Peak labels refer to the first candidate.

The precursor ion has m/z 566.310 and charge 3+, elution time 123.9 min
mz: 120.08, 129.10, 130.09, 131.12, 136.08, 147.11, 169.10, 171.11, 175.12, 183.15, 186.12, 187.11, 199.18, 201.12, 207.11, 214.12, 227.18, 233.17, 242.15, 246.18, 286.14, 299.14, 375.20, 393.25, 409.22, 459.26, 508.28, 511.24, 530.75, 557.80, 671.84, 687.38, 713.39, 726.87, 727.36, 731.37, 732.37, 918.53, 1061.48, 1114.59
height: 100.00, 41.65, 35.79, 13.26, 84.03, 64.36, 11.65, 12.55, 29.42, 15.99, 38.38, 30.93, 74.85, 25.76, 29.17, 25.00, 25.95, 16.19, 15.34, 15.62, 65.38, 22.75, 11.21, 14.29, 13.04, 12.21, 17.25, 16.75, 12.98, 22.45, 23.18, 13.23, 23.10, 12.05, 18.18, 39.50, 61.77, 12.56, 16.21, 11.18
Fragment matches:
y1 147.11
y2 246.18
y3 393.25
y9 1114.59
y9^2+ 557.80
y11^2+ 671.84
b2 227.18
y1-18 129.10
y1-17 130.09
y12-18^2+ 726.87
y12-17^2+ 727.36
a2 199.18
imm(F) 120.08
Best hit: ILQPMHEQLVDFVK, near certain
PTMs: none
Theoretical neutral mass: 1695.9018 Da
Explained intensity: 40%
Backbone bonds with an ion: 6 of 13
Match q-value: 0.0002
Source protein: RAP domain-containing protein (C54G4.9, Q18854)
Precursor neutral mass: 1695.908 Da
Residues the ladder does not order: P4-M5, H6-D11

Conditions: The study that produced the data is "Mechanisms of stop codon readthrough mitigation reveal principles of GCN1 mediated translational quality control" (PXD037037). Species listed for the study: Caenorhabditis elegans and Homo sapiens. The sample was digested using trypsin. Which instrument and fragmentation? Q Exactive HF and HCD.